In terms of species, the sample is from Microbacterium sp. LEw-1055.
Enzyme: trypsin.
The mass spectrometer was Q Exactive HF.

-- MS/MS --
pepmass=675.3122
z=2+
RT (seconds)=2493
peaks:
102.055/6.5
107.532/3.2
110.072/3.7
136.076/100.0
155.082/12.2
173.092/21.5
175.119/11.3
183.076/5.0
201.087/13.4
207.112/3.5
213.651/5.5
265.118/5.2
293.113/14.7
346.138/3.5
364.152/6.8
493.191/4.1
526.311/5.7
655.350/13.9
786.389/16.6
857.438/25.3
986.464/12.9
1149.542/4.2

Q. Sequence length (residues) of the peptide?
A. 11 amino acid residues.

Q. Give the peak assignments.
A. {"175.119": "y1 +R", "526.311": "y4 +THL", "655.350": "y5 +E", "786.389": "y6 +M", "857.438": "y7 +A", "986.464": "y8 +E", "1149.542": "y9 +Y", "201.087": "b2 +EA", "364.152": "b3 +Y", "493.191": "b4 +E", "183.076": "b2-H2O", "346.138": "b3-H2O", "102.055": "a1", "173.092": "a2", "265.118": "int. YE-CO", "293.113": "int. YE", "110.072": "H immonium", "136.076": "Y immonium"}

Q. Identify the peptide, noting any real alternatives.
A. EAYEAMETHLR
Confidence in the match: 0.99

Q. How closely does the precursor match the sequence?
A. theoretical_mz=675.3114; error=+1.3 ppm.

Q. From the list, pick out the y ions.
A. y1, y4, y5, y6, y7, y8 and y9.